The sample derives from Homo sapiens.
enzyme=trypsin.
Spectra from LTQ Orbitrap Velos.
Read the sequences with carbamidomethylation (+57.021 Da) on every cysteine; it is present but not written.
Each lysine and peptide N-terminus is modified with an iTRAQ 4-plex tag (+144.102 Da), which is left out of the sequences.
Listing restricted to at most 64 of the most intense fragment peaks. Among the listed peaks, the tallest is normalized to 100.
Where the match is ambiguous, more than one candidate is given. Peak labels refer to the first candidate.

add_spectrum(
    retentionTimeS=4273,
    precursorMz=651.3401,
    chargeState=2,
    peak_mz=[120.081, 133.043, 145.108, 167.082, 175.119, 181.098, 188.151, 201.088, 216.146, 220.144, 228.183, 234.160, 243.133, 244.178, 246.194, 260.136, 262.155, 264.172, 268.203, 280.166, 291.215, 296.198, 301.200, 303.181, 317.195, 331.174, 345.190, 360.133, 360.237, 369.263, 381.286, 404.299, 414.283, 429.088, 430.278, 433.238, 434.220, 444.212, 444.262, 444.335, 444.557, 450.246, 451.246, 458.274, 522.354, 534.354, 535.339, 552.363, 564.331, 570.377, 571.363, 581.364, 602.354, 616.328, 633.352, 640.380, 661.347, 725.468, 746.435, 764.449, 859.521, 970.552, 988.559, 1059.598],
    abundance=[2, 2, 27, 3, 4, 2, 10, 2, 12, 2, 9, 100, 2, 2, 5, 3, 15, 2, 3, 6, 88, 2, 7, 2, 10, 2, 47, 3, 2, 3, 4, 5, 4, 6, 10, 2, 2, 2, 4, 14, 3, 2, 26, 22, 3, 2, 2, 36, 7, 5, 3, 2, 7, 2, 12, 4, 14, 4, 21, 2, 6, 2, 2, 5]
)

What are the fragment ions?
y(1) +K: 291.215
y(2) +C: 451.246
y(3) +L: 564.331
b(1) +A: 216.146
b(2) +E: 345.190
b(3) +I: 458.274
b(4) +I: 571.363
y(2)-H2O: 433.238
y(2)-NH3: 434.220
y(4)-H3PO4: 633.352
y(5)-H3PO4: 746.435
y(6)-H3PO4: 859.521
y(7)-H3PO4: 988.559
b(5)-H3PO4: 640.380
a(1): 188.151
a(2): 317.195
a(3): 430.278
precursor-H3PO4++: 602.354
internal EI: 243.133
Imm-C(cam): 133.043
tag ion: 145.108

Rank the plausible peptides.
AEIIS(+79.97)LCK
Probability: 99%

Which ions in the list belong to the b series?
b1, b2, b3 and b4.

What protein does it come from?
Serrate RNA effector molecule homolog (SRRT, Q9BXP5), residues 435 to 442.

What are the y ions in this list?
y1, y2 and y3.

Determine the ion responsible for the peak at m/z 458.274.
The ion b(3) accounts for m/z 458.274: the first 3 residues (AEI), charge 1+.